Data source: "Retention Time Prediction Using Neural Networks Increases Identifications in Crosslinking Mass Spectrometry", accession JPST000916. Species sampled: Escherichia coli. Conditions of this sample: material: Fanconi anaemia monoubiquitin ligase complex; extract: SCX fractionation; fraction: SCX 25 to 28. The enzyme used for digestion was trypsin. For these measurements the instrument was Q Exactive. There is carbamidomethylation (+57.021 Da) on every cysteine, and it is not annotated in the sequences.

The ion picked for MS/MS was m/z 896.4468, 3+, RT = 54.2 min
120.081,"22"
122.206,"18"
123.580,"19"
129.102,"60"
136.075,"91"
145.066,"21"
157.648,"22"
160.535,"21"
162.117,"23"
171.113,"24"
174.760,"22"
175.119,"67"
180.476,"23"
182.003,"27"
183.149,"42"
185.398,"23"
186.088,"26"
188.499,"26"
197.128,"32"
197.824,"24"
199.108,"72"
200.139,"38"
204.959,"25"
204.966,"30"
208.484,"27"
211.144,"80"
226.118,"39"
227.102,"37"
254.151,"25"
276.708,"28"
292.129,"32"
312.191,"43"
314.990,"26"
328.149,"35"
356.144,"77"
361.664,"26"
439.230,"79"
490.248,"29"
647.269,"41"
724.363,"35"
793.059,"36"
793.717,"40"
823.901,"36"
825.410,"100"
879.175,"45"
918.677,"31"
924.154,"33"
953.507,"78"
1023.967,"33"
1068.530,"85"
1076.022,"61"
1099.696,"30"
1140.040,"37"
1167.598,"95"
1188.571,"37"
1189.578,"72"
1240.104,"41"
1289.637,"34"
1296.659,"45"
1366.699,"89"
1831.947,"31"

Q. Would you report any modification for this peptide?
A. Modifications to report: none.

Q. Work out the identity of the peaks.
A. 175.119 is y1, 439.230 is y3, 724.363 is y6, 825.410 is y7, 953.507 is y8, 1068.530 is y9, 1167.598 is y10, 1366.699 is y12, 1140.040 is y19++, 1188.571 is y20++, 211.144 is b2, 312.191 is b3, 183.149 is a2, 328.149 is internal-TPE, 356.144 is internal-PEE, 647.269 is internal-PEEYQ, 136.075 is Imm-Y

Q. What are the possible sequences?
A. LPTPEEYQTYVAQVDKTAVDTYR (0.99)

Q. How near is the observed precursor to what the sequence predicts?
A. Calc. m/z 896.4448, error +2.2 ppm.